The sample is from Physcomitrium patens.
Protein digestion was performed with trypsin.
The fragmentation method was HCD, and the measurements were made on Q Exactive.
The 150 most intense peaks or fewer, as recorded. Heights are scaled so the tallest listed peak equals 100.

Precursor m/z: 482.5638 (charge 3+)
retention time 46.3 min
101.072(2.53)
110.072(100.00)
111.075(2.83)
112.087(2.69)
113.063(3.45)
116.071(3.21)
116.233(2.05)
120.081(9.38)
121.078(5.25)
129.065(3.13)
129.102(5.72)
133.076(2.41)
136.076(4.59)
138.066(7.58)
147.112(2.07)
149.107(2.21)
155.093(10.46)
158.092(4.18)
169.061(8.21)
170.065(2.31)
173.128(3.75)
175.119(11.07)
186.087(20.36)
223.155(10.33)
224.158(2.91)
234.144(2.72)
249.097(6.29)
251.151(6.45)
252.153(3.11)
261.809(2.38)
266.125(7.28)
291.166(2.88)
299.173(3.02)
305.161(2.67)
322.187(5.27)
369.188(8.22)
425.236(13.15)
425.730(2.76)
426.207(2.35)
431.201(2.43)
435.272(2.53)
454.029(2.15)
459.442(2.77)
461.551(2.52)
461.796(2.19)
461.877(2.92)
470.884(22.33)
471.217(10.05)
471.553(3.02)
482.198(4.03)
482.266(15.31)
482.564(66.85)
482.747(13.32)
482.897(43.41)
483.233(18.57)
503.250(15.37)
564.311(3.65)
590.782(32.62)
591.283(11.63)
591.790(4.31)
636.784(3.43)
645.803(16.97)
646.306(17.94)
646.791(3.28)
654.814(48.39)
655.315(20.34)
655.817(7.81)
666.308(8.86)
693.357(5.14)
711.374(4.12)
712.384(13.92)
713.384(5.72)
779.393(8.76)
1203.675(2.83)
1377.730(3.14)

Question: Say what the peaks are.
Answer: 175.119: y1+; 322.187: y2+; 435.272: y3+; 564.311: y4+; 693.357: y5+; 425.236: y6++; 590.782: y9++; 654.814: y10++; 266.125: b2+; 158.092: y1-NH3+; 305.161: y2-NH3+; 645.803: y10-H2O++; 646.306: y10-NH3++; 249.097: b2-NH3+; 482.564: prec+++; 101.072: Q immonium; 110.072: H immonium; 112.087: R-NH3 immonium; 120.081: F immonium; 111.075: H immonium isotope; 482.897: prec+++ isotope; 483.233: prec+++ 2nd isotope; 591.283: y9++ isotope; 591.790: y9++ 2nd isotope; 655.315: y10++ isotope; 655.817: y10++ 2nd isotope

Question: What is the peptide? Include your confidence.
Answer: HQSEDREELFR
Probability: 99%

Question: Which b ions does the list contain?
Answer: b2.

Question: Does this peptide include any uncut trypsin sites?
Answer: 1, located after R6.

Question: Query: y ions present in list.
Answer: y1, y2, y3, y4, y5, y6, y9 and y10.

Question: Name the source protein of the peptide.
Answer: Uncharacterized protein (LOC112296090, A0A2K1IYQ9), residues 361 to 371.